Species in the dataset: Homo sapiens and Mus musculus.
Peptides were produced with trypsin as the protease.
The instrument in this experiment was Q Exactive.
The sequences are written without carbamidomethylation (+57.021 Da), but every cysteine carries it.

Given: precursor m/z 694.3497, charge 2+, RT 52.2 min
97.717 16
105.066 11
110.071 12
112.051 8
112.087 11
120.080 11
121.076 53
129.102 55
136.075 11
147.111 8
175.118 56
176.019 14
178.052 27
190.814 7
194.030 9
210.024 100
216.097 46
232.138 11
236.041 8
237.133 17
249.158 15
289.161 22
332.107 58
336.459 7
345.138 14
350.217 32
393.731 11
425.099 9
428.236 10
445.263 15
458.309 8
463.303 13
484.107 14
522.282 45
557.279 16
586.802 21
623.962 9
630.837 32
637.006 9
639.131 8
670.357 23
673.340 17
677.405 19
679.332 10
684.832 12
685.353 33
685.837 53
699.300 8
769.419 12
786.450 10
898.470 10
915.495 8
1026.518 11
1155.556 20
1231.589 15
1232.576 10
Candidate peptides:
#1 SQEQEVLERGGR (0.99)
Precursor mass error: -0.2 ppm | Intensity explained: 38% | From protein: Apoptotic chromatin condensation inducer in the nucleus (ACIN1, Q9UKV3) | Position in protein: 328-339 | Species: Homo sapiens | Precursor neutral mass: 1386.685 Da
Ions assigned:
mz,ion
112.09,Imm-R-NH3
175.12,y1+
216.10,b2+
232.14,y2+
289.16,y3+
345.14,b3+
393.73,y7++
428.24,y4-NH3+
445.26,y4+
522.28,y9++
557.28,y5-NH3+
586.80,y10++
670.36,y6-NH3+
685.84,p-NH3++
769.42,y7-NH3+
786.45,y7+
898.47,y8-NH3+
915.50,y8+
1026.52,y9-NH3+
1155.56,y10-NH3+